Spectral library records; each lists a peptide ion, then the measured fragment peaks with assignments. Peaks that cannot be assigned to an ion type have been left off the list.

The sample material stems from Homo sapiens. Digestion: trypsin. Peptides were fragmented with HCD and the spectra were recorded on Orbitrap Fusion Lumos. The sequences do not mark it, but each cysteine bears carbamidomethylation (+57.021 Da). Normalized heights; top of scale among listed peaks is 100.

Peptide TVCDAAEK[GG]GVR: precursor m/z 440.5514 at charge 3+
173.128	100	a2
175.119	6	y1
201.123	34	b2
331.209	16	y3
414.220	5	y7-NH3^2+
418.139	7	CDAA internal
422.736	7	y7^2+
560.263	10	y9^2+
573.346	7	y4
702.393	9	y5
773.425	5	y6
Conf.: 99%